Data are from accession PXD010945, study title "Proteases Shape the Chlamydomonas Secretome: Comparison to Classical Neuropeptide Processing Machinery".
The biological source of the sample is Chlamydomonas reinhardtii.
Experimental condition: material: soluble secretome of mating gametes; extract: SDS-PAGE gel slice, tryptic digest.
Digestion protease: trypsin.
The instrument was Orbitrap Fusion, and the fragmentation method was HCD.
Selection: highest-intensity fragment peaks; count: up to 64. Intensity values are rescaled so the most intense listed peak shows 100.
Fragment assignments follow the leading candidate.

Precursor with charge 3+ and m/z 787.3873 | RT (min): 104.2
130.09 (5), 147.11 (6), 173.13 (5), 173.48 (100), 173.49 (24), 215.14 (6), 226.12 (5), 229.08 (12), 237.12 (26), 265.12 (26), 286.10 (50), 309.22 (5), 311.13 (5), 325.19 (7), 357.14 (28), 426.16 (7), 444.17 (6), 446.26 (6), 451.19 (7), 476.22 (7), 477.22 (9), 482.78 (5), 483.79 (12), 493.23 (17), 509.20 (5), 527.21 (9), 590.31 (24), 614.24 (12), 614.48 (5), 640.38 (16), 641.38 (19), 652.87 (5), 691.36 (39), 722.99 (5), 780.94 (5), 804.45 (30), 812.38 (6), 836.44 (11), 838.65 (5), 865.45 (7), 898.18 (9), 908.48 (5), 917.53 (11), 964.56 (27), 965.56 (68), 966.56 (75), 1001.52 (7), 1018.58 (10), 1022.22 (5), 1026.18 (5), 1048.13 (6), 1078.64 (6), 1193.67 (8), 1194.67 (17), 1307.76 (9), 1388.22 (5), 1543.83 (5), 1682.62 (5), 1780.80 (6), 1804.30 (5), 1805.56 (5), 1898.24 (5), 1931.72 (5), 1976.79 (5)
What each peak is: 130.09 is y1-NH3; 147.11 is y1; 229.08 is b2; 286.10 is b3; 357.14 is b4; 426.16 is b5-H2O; 444.17 is b5; 446.26 is y4; 527.21 is b6-H2O; 590.31 is y6; 614.24 is b7-H2O; 691.36 is y7; 804.45 is y8; 836.44 is y16++; 908.48 is y18++; 917.53 is y9; 1018.58 is y10
Peptide candidates:
1. [+42.0106]-ADGASTSGPQGEELTLLTGSDAIK (prob. 0.99)
Mods: acetylation on the N-terminus; Elemental formula: C98H162N26O41; Error: +0.4 ppm; Share of listed intensity explained: 30%; Cleavages seen: 13 of 23; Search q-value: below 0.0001; Protein: Uncharacterized protein (CHLRE_17g722350v5, A8J6H1); Protein positions: 2-25; Organism: Chlamydomonas reinhardtii; Order not shown by the fragments: A1-D2, S7-G8, P9-L14, G19-S20, D21-I23